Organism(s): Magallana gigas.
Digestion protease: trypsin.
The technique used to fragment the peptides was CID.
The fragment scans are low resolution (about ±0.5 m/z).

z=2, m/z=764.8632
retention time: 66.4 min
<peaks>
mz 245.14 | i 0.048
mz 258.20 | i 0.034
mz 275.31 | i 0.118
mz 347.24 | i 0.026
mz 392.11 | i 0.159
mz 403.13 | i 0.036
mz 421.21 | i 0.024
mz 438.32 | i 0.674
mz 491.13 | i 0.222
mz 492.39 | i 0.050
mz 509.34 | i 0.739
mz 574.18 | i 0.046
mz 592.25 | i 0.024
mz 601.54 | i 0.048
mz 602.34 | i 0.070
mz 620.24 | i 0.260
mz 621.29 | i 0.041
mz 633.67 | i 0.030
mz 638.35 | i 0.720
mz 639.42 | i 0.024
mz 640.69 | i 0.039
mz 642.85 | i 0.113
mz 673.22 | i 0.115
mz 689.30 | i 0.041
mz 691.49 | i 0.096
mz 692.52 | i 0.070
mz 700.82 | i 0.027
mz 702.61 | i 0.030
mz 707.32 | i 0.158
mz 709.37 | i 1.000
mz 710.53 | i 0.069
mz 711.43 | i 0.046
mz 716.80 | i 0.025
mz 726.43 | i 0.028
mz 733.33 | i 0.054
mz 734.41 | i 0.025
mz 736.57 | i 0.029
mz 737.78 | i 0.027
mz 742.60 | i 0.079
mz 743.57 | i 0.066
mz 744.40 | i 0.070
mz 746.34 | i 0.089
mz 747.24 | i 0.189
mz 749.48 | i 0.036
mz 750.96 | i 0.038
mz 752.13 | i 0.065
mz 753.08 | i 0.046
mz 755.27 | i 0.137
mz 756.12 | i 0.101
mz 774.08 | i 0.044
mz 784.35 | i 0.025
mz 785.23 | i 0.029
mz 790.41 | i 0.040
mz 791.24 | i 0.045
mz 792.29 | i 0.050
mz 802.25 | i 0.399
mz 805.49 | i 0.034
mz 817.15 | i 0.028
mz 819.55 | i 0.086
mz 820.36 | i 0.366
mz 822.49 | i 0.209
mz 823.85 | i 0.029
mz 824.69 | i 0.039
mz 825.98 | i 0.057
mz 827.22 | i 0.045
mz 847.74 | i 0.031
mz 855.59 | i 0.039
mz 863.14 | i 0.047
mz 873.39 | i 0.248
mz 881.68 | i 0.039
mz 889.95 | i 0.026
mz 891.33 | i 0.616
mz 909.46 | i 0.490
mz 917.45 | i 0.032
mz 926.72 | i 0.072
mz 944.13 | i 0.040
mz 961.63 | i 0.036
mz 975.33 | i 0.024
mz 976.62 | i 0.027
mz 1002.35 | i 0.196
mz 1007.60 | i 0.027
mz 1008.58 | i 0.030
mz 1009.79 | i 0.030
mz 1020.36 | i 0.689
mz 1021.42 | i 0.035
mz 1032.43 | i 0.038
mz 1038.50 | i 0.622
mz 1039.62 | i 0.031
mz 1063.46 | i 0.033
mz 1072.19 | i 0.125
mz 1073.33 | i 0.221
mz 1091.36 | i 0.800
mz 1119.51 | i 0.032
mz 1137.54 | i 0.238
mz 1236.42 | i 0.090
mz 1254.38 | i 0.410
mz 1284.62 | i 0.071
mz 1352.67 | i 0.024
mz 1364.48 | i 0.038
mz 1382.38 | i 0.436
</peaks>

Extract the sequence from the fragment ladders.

Neutral precursor mass: 1527.712 Da, from m/z 764.8632 at charge 2+.

Reading from the C-terminal end, the y series starts at water plus a proton (19.018):
y2 275.31: +256.29 = possibly K/Q + K/Q
y3 438.32: +163.01 = Y
y4 509.34: +71.02 = A
y5 638.35: +129.01 = E
y6 709.37: +71.02 = A
y7 822.49: +113.12 = L/I
y8 909.46: +86.97 = S
y9 1038.50: +129.04 = E
y10 1137.54: +99.04 = V
y11 1284.62: +147.08 = F
Between the last y ion and the whole peptide (MH+): 244.10 = a gap, perhaps D + E, or F + P, or L/I + M, or M(+15.99) + P

b ions: N-terminus first, starting mass one proton (1.007):
b2 245.14: +244.13 = a gap, perhaps D + E, or F + P, or L/I + M, or M(+15.99) + P
b3 392.11: +146.97 = F
b4 491.13: +99.02 = V
b5 620.24: +129.11 = E
b6 707.32: +87.08 = S
b7 820.36: +113.04 = L/I
b8 891.33: +70.97 = A
b9 1020.36: +129.03 = E
b10 1091.36: +71.00 = A
b11 1254.38: +163.02 = Y
b12 1382.38: +128.00 = K/Q
Delta mass, final b ion to full peptide (MH+ minus water): 128.33 = K/Q

These steps get as far as <gap 244.13>FVESLAEAY(K/Q)(K/Q), leaving the gaps open. Mass does not tell L from I, so L stands for either.

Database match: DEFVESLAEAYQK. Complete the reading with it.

Gap 244.13 -> DE (244.070)
Calculated mass 1527.709 Da; observed 1527.712 Da.

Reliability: 0.99
Fragment assignments: 245.14 b2, 258.20 y2-NH3, 275.31 y2, 392.11 b3, 421.21 y3-NH3, 438.32 y3, 491.13 b4, 509.34 y4, 592.25 a5, 602.34 b5-H2O, 620.24 b5, 638.35 y5, 639.42 y5 iso1, 642.85 y11^2, 689.30 b6-H2O, 707.32 b6, 709.37 y6, 710.53 y6 iso1, 802.25 b7-H2O, 805.49 y7-NH3, 820.36 b7, 822.49 y7, 873.39 b8-H2O, 891.33 b8, 909.46 y8, 1002.35 b9-H2O, 1020.36 b9, 1038.50 y9, 1039.62 y9 iso1, 1073.33 b10-H2O, 1091.36 b10, 1119.51 y10-H2O, 1137.54 y10, 1236.42 b11-H2O, 1254.38 b11, 1284.62 y11, 1382.38 b12